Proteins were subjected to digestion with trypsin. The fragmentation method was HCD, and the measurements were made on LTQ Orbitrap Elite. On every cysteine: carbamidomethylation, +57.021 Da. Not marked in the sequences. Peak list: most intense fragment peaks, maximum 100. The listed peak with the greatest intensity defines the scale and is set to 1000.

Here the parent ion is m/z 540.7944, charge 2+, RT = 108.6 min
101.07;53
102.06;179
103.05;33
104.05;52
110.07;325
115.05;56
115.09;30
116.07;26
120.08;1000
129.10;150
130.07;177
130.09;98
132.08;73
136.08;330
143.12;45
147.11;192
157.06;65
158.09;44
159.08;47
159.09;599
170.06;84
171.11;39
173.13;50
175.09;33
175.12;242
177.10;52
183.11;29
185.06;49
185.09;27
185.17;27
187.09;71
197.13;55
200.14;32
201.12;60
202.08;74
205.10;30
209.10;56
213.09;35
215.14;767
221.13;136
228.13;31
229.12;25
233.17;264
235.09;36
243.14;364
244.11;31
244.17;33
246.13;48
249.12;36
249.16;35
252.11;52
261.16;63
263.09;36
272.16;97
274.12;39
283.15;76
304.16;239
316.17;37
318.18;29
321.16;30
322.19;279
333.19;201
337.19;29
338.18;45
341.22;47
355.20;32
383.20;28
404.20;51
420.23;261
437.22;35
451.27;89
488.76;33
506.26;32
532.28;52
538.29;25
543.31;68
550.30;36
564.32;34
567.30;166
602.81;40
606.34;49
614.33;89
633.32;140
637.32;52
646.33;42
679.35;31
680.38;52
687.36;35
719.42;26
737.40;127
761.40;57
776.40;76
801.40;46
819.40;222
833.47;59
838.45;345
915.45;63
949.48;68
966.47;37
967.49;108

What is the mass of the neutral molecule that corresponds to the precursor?
1079.574 Da [(m/z − 1.00728) × 2].

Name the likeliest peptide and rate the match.
* LETGLFSWK	99%

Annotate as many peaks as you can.
147.11: y1; 333.19: y2; 420.23: y3; 567.30: y4; 680.38: y5; 737.40: y6; 838.45: y7; 967.49: y8; 243.14: b2; 129.10: y1-18; 130.09: y1-17; 316.17: y2-17; 949.48: y8-18; 383.20: b4-18; 215.14: a2; 532.28: precursor-17^2; 143.12: int. GL-28; 159.08: int. TG; 171.11: int. GL; 233.17: int. LF-28; 246.13: int. SW-28; 261.16: int. LF; 272.16: int. TGL; 274.12: int. SW; 318.18: int. GLF; 102.06: immonium E; 120.08: immonium F; 159.09: immonium W

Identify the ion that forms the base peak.
The ion observed at m/z 120.08 is immonium F. It represents the immonium ion of phenylalanine.

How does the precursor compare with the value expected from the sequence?
The mass error is +8.4 ppm, as the calculated m/z is 540.7898.

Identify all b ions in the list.
b2.

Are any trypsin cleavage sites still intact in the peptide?
No, none.